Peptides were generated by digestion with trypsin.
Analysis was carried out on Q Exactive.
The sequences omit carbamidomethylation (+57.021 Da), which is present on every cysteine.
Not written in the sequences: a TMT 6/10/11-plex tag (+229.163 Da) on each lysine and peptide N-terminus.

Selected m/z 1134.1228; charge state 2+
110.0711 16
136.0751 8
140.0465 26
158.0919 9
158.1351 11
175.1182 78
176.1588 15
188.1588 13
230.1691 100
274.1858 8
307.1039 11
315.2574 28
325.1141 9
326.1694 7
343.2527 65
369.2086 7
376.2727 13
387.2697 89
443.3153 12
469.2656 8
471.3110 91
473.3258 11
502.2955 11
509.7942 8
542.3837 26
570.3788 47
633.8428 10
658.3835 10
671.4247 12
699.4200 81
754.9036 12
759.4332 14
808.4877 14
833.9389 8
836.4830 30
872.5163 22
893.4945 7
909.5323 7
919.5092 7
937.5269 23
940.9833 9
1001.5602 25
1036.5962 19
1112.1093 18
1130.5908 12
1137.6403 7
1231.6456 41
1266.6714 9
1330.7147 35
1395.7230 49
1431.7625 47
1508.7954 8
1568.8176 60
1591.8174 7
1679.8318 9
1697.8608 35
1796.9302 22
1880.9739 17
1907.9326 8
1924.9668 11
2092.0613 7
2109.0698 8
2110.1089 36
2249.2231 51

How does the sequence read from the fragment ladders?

The neutral mass is 2266.231 Da for the 2+ precursor at m/z 1134.1228.

y series | from C-terminus | start H2O + H+ (19.018):
y1 175.1182: +156.1004 = R
y2 274.1858: +99.0676 = V
y3 387.2697: +113.0839 = L/I
y4 502.2955: +115.0258 = D
y ion 658.3835: +156.0880 = a gap (could be R, or G + V, in either order)
y ion 759.4332: +101.0497 = T
y ion 872.5163: +113.0831 = L/I
y ion 1001.5602: +129.0439 = E
y ion 1130.5908: +129.0306 = E
y ion 1231.6456: +101.0548 = T
y ion 1330.7147: +99.0691 = V
y ion 1431.7625: +101.0478 = T
y ion 1568.8176: +137.0551 = H
y ion 1697.8608: +129.0432 = E
y ion 1796.9302: +99.0694 = V
What is left from the last y ion to MH+: 470.31 = a gap (could be L/I + Q, after taking off the terminal +229.16, in either order)

Take a proton (1.007) as the start and read the b series from the N-terminus:
b1 343.2527: +342.2454 = L/I with the terminal +229.16
b2 471.3110: +128.0583 = Q
b3 570.3788: +99.0678 = V
b4 699.4200: +129.0412 = E
b5 836.4830: +137.0630 = H
b6 937.5269: +101.0439 = T
b7 1036.5962: +99.0693 = V
b8 1137.6403: +101.0441 = T
b9 1266.6714: +129.0311 = E
b10 1395.7230: +129.0516 = E
b11 1508.7954: +113.0724 = L/I
b ion 1880.9739: +372.1785 = perhaps W + W
From the last b ion to the whole peptide (MH+, less water): 368.25 = an unassigned stretch

These steps get as far as LQVEHTVTEELT[156.0880 Da]DLVR, leaving the gaps open. L stands for leucine or isoleucine, which have the same mass.

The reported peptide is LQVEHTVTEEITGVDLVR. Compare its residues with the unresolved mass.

156.0880 = GV (calculated 156.090)
The whole peptide comes to 2266.237 Da, against 2266.231 measured.

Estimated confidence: confident, 99%
Peak assignments:
110.0711: immonium H
158.0919: y1-NH3+
175.1182: y1+
230.1691: cleaved tag
274.1858: y2+
315.2574: a1+
343.2527: b1+
387.2697: y3+
443.3153: a2+
471.3110: b2+
502.2955: y4+
542.3837: a3+
570.3788: b3+
633.8428: b9++
658.3835: y6+
671.4247: a4+
699.4200: b4+
754.9036: b11++
759.4332: y7+
808.4877: a5+
833.9389: b13++
836.4830: b5+
872.5163: y8+
909.5323: a6+
919.5092: b6-H2O+
937.5269: b6+
940.9833: b15++
1001.5602: y9+
1036.5962: b7+
1130.5908: y10+
1137.6403: b8+
1231.6456: y11+
1266.6714: b9+
1330.7147: y12+
1395.7230: b10+
1431.7625: y13+
1508.7954: b11+
1568.8176: y14+
1697.8608: y15+
1796.9302: y16+
1880.9739: b15+